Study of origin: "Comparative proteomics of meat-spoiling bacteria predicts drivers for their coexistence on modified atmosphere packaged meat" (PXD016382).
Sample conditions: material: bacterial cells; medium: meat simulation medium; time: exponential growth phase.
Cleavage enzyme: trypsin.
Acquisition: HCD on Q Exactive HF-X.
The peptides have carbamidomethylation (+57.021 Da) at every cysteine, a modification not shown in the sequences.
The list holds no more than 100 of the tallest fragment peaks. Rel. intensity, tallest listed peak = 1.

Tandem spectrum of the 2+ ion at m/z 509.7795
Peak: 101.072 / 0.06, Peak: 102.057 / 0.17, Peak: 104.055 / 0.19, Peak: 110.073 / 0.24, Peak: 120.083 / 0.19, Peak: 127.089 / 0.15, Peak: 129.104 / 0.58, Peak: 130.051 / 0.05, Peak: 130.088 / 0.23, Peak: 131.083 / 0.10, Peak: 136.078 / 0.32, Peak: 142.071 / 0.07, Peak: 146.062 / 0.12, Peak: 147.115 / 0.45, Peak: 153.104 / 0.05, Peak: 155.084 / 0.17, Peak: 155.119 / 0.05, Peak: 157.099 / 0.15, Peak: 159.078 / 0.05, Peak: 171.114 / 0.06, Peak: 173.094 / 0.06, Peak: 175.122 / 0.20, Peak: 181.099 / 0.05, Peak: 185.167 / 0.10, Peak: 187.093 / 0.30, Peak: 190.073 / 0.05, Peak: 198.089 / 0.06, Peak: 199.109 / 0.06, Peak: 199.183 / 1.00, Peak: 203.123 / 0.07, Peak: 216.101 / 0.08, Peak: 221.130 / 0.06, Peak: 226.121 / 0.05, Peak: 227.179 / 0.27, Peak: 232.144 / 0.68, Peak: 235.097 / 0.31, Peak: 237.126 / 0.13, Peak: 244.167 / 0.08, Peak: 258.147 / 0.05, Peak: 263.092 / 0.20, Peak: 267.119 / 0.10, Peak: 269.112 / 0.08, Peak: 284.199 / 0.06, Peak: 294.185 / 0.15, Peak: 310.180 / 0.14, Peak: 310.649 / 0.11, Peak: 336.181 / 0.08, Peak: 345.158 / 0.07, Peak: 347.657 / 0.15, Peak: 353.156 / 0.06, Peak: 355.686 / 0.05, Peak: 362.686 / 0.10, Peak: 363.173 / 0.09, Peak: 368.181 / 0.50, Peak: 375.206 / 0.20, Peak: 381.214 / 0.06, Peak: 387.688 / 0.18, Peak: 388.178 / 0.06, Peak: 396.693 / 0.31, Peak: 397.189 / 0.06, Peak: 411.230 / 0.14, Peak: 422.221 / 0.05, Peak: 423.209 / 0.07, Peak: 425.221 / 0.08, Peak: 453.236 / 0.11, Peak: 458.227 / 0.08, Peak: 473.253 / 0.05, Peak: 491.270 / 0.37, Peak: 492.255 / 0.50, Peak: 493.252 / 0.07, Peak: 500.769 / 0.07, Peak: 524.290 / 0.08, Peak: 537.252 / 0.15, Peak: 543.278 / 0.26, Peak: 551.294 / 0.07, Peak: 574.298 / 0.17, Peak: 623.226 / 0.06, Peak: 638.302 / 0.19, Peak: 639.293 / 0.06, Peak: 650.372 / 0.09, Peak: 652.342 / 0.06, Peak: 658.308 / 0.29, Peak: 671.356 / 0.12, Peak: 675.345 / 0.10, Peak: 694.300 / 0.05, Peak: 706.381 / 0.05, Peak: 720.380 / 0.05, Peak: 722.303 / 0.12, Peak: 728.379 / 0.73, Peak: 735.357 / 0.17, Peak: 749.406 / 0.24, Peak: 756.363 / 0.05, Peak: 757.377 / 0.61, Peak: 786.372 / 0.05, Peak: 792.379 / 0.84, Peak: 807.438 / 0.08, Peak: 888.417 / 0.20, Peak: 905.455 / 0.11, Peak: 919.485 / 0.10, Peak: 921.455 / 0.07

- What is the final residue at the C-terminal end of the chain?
  Arginine, R.

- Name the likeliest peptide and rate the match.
  LLGPTNTM[Oxidation]R (very high)

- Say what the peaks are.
  * 175.122 = y1
* 423.209 = y3
* 537.252 = y4
* 638.302 = y5
* 735.357 = y6
* 368.181 = y6^2+
* 792.379 = y7
* 396.693 = y7^2+
* 453.236 = y8^2+
* 227.179 = b2
* 284.199 = b3
* 473.253 = y4-CH4SO
* 310.649 = y5-H2O^2+
* 671.356 = y6-CH4SO
* 336.181 = y6-CH4SO^2+
* 728.379 = y7-CH4SO
* 387.688 = y7-H2O^2+
* 388.178 = y7-NH3^2+
* 199.183 = a2
* 500.769 = precursor-H2O^2+
* 104.055 = imm. M

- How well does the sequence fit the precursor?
  A theoretical m/z of 509.7711 puts the error at +16.4 ppm.

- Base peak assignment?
  The identity of the m/z 199.183 peak is a2: the first 2 residues (LL), charge 1+, minus CO.